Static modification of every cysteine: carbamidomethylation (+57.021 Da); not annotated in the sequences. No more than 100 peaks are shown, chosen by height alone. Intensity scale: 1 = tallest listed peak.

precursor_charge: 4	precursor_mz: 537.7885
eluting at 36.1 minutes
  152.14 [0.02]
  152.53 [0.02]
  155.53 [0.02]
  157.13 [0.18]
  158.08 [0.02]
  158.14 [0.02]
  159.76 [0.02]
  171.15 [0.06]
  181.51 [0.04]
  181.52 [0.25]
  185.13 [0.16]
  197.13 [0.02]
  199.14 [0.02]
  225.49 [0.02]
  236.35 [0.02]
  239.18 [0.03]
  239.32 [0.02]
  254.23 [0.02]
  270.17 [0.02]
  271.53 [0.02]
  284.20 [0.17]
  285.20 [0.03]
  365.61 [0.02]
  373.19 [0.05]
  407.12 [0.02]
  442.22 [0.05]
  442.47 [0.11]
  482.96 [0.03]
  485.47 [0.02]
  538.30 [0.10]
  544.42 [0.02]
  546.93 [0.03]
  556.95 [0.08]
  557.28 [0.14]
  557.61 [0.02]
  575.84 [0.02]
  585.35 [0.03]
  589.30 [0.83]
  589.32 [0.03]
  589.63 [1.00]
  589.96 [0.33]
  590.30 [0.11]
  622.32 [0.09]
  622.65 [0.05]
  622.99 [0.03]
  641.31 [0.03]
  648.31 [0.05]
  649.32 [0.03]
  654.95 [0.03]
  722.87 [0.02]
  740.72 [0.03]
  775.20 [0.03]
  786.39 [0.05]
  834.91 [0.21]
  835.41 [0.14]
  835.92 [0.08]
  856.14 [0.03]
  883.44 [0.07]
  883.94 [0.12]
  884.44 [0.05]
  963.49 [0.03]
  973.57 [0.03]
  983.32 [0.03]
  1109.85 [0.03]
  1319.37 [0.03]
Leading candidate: ALVVPPELTEHGEEIRGSSK (90%)
PTMs: none | Elemental formula: C93H154N26O32 | Monoisotopic mass: 2147.1222 Da | Precursor mass error: +1.2 ppm | Share of listed intensity explained: 73% | Bond coverage: 5 of 19 | Protein's organism: Chlamydomonas reinhardtii | Precursor neutral mass: 2147.125 Da | Residues whose order the peaks leave open: A1-L2, E7-K20
Marked peaks: y14²⁺ 786.39 | y15²⁺ 834.91 | y15³⁺ 556.95 | y16²⁺ 883.44 | y16³⁺ 589.30 | y17³⁺ 622.32 | b2 185.13 | b3 284.20 | a2 157.13 | internal-VV-CO 171.15 | internal-VP 197.13 | internal-VV 199.14 | a2+i 158.14 | b3+i 285.20 | y15³⁺+i 557.28 | y15³⁺+2i 557.61 | y16³⁺+i 589.63 | y16³⁺+2i 589.96 | y16³⁺+3i 590.30 | y17³⁺+i 622.65 | y17³⁺+2i 622.99 | y15²⁺+i 835.41 | y15²⁺+2i 835.92 | y16²⁺+i 883.94 | y16²⁺+2i 884.44

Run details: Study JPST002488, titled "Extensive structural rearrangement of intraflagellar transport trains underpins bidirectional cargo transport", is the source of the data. Sampled organism(s): Chlamydomonas reinhardtii. Protease for the digest: trypsin. Data acquired on Orbitrap Eclipse.